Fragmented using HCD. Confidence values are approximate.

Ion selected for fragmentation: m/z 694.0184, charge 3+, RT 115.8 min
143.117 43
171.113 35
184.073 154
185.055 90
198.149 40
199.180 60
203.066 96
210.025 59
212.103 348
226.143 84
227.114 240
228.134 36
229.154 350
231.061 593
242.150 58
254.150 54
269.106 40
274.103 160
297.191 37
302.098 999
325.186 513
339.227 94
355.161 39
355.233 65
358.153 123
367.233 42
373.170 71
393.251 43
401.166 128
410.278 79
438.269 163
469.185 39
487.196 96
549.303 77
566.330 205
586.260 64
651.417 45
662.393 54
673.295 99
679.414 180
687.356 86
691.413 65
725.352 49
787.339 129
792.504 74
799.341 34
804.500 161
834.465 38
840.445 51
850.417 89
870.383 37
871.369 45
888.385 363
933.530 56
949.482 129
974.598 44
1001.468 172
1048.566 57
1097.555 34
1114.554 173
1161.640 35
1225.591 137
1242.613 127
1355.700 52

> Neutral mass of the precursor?
2079.033 Da, i.e. (m/z − 1.00728) × 3.

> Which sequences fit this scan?
DDAVPNLIQLITNSVEMHA
How sure: 99%
Other contenders: none found

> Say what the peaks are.
227.114 y(2)
358.153 y(3)
487.196 y(4)
586.260 y(5)
673.295 y(6)
787.339 y(7)
888.385 y(8)
1001.468 y(9)
1114.554 y(10)
1242.613 y(11)
1355.700 y(12)
840.445 y(15)++
231.061 b(2)
302.098 b(3)
401.166 b(4)
725.352 b(7)
469.185 y(4)-H2O
870.383 y(8)-H2O
1225.591 y(11)-NH3
203.066 a(2)
274.103 a(3)
373.170 a(4)
143.117 internal AV-CO
171.113 internal AV
212.103 internal PN
228.134 internal NL
242.150 internal IQ
269.106 internal MH
325.186 internal PNL
355.233 internal LIQ
438.269 internal PNLI
566.330 internal PNLIQ
679.414 internal PNLIQL

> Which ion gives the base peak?
The peak at m/z 302.098 is the ion b(3), which here means the first 3 residues (DDA), charge 1+.